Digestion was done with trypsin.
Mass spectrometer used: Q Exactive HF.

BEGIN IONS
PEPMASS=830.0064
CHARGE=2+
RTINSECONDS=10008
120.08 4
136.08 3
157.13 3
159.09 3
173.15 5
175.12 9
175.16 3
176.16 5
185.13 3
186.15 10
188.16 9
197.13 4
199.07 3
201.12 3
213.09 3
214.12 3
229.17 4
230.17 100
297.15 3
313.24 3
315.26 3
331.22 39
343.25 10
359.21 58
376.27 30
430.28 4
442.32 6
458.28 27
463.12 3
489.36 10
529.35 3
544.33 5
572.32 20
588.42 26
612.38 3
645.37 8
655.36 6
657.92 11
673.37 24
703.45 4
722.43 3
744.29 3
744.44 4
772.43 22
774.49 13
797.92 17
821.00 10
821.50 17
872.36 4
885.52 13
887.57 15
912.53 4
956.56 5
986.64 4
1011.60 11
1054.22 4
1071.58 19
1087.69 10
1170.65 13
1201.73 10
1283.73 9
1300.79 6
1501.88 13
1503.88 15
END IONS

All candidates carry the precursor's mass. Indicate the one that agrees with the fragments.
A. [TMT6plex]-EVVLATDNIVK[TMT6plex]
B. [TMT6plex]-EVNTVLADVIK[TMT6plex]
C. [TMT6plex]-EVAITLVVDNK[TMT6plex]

Best fit: B

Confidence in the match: 0.99
Peaks accounted for: LA-CO internal 157.13; LA internal 185.13; TV internal 201.12; VN internal 214.12; whole tag 230.17; a1 331.22; b1 359.21; y1 376.27; a2 430.28; b2 458.28; y2 489.36; a3 544.33; b3 572.32; y3 588.42; a4 645.37; b4-H2O 655.36; b4 673.37; y4 703.45; a5 744.44; b5 772.43; y5 774.49; parent-H2O 2+ 821.00; parent-NH3 2+ 821.50; b6 885.52; y6 887.57; b7 956.56; y7 986.64; b8 1071.58; y8 1087.69; b9 1170.65; y9 1201.73; b10 1283.73; y10 1300.79